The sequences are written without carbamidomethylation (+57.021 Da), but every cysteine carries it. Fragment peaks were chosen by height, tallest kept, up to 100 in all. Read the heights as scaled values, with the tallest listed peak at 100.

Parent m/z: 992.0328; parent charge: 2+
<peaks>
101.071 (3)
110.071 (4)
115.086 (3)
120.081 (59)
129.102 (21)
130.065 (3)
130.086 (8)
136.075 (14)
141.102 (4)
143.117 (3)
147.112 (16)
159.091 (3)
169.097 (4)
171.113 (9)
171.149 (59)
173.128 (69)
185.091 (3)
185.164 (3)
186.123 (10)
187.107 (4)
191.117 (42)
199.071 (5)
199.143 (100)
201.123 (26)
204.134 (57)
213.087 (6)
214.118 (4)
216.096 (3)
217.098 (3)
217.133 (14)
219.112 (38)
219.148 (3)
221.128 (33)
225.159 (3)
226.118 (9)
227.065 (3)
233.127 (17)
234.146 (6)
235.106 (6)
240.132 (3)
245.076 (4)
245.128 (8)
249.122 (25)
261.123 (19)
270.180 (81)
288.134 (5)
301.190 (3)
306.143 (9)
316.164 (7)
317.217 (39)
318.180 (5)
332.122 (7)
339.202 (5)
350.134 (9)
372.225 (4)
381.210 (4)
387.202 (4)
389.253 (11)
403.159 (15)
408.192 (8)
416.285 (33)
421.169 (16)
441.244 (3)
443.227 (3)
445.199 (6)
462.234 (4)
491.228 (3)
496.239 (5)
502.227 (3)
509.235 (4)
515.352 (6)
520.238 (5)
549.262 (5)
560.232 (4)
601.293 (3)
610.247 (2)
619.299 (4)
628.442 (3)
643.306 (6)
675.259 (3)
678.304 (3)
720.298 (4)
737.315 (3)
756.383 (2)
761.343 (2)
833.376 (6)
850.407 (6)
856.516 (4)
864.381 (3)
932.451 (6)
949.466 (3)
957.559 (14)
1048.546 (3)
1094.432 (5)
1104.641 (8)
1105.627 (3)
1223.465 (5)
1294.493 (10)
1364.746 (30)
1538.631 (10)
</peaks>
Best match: VVAFSDPYFTNNLVVIGK, probability 99%
Mods: none
Molecular formula: C94H143N21O26
Theoretical neutral mass: 1982.0513 Da
Precursor mass error: -0.1 ppm
Backbone bonds with an ion: 12 of 17
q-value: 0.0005
Identified fragments: 147.112 is y1 | 204.134 is y2 | 317.217 is y3 | 416.285 is y4 | 515.352 is y5 | 628.442 is y6 | 856.516 is y8 | 957.559 is y9 | 1104.641 is y10 | 1364.746 is y12 | 199.143 is b2 | 270.180 is b3 | 619.299 is b6 | 129.102 is y1-H2O | 130.086 is y1-NH3 | 186.123 is y2-H2O | 187.107 is y2-NH3 | 601.293 is b6-H2O | 171.149 is a2 | 143.117 is int VA-CO | 171.113 is int VA | 185.091 is int DP-CO | 191.117 is int AF-CO | 213.087 is int DP | 216.096 is int TN | 217.098 is int FS-H2O | 219.112 is int AF | 221.128 is int FT-CO | 233.127 is int PY-CO | 235.106 is int FS | 249.122 is int FT | 261.123 is int PY | 288.134 is int AFS-H2O | 306.143 is int AFS | 318.180 is int VAF | 332.122 is int FSD-H2O | 350.134 is int FSD | 408.192 is int PYF | 421.169 is int AFSD | 441.244 is int NNLV | 443.227 is int TNNL | 509.235 is int PYFT | 120.081 is immonium F | 136.075 is immonium Y

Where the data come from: The digesting enzyme was trypsin. Mass spectrometer: Q Exactive. Peaks come from MaxQuant's processed lists, in which most multiply charged fragments are given as 1+.